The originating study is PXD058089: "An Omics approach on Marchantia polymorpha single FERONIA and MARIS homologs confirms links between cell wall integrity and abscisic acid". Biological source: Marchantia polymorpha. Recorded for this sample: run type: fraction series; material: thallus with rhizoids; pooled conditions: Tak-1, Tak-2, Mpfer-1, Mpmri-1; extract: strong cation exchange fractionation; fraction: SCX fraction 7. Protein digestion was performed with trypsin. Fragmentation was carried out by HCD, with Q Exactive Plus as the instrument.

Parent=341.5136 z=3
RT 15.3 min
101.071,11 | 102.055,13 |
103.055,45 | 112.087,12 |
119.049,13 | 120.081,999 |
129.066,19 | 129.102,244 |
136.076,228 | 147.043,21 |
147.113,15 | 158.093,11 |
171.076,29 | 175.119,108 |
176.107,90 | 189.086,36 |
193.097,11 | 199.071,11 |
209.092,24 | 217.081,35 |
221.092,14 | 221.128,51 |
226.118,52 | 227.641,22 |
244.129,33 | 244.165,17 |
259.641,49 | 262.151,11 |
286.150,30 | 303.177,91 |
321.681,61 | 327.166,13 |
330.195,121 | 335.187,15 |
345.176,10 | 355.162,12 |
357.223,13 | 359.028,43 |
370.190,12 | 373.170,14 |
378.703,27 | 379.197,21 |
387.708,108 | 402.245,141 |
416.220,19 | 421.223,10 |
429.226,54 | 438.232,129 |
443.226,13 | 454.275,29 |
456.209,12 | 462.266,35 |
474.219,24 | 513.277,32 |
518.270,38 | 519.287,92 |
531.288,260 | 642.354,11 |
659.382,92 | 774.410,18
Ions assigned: 101.071 [immonium Q], 102.055 [immonium E], 112.087 [immonium R-NH3], 120.081 [immonium F], 158.093 [y1-NH3], 175.119 [y1], 189.086 [int(TD-CO)], 199.071 [int(TD-H2O)], 217.081 [int(TD)], 221.128 [a2], 244.129 [int(DK)], 286.150 [y2-NH3], 303.177 [y2], 321.681 [y5-NH3 2+], 327.166 [int(TDK-H2O)], 330.195 [y5 2+], 345.176 [int(TDK)], 355.162 [int(DKE-H2O)], 373.170 [int(DKE)], 378.703 [y6-H2O 2+], 379.197 [y6-NH3 2+], 387.708 [y6 2+], 402.245 [y3], 429.226 [y7-H2O 2+], 438.232 [y7 2+], 474.219 [int(TDKE)], 513.277 [y4-H2O], 531.288 [y4], 642.354 [y5-NH3], 659.382 [y5], 774.410 [y6]
Putative peptide: FTDKEVQR
Match confidence: very high, 99%
Other contenders: -
Modifications: none
Formula: C44H71N13O15
Mass error: -0.3 ppm
Explained intensity: 68%
Backbone bonds with an ion: 7 of 7
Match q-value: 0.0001
Species: Marchantia polymorpha
Observed mass: 1021.519 Da
Stretches of unproven order: none